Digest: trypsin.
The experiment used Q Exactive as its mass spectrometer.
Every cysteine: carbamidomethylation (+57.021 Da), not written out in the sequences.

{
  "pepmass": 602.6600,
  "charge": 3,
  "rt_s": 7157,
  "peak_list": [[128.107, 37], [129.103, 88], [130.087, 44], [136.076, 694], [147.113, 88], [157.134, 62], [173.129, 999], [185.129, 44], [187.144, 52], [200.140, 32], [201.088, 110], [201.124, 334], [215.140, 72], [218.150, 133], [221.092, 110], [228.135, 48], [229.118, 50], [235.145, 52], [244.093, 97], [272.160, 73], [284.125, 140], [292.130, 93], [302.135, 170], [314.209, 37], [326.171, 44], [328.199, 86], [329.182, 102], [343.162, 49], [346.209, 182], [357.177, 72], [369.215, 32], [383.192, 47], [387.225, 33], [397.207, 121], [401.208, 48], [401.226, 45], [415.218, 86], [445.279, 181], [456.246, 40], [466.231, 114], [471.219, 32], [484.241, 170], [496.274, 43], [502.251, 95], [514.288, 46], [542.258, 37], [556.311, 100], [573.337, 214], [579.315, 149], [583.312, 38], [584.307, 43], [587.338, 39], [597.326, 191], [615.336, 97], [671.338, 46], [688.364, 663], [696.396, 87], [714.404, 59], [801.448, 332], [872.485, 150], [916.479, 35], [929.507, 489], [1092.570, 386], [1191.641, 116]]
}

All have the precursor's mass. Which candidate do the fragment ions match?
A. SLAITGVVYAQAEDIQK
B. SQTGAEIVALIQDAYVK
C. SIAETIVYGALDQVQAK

C
Compare the matched b and y ions: 3 for A, 1 for B and 18 for C.

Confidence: secure, 99%
Peak annotations: 129.103: y1-H2O; 130.087: y1-NH3; 136.076: imm Y; 147.113: y1; 157.134: int IA-CO; 173.129: a2; 185.129: int IA; 187.144: int TI-CO; 200.140: y2-H2O; 201.088: int AE; 201.124: b2; 215.140: int TI; 218.150: y2; 221.092: int YG; 228.135: int QV; 229.118: int LD; 244.093: int DQ; 272.160: b3; 284.125: int AET-H2O; 292.130: int YGA; 302.135: int AET; 314.209: int TIV; 328.199: y3-H2O; 329.182: y3-NH3; 343.162: int DQV; 346.209: y3; 357.177: int LDQ; 383.192: b4-H2O; 401.208: b4; 401.226: y7++; 415.218: int IAET; 445.279: y4; 456.246: int LDQV; 471.219: int DQVQ; 484.241: b5-H2O; 502.251: b5; 556.311: y5-NH3; 573.337: y5; 587.338: a6; 597.326: b6-H2O; 615.336: b6; 671.338: y6-NH3; 688.364: y6; 696.396: b7-H2O; 714.404: b7; 801.448: y7; 872.485: y8; 916.479: b9-H2O; 929.507: y9; 1092.570: y10; 1191.641: y11